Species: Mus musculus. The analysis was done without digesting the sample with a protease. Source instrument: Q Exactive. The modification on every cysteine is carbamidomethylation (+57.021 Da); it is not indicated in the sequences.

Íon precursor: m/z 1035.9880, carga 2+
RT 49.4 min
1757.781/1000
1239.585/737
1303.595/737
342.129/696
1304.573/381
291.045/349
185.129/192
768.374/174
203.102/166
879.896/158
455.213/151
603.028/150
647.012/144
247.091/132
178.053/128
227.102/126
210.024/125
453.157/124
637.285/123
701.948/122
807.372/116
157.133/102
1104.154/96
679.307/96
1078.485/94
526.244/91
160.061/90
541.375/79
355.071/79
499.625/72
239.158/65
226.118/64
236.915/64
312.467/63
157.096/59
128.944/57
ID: ALEPEDLPQAAEQDEM[+15.9949]RL
Reliability: very likely
Not ruled out: nothing close
Modified residues: oxidation on M16; Elemental formula: C86H139N23O34S; Calculated mass: 2069.9576 Da; Cleavages seen: 5 of 17; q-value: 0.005; Species: Mus musculus; Measured neutral mass: 2069.961 Da; Stretches of unproven order: A1-L2, E3-L7, P8-Q9, A10-E12, D14-L18
Annotated peaks:
| m/z | ion |
|---|---|
| 1303.595 | y11 |
| 342.129 | internal PED |
| 185.129 | b2 |
| 768.374 | b7 |
| 455.213 | internal PEDL |
| 637.285 | b6-H2O |
| 807.372 | y6 |
| 157.133 | a2 |
| 679.307 | y5 |
| 1078.485 | y9 |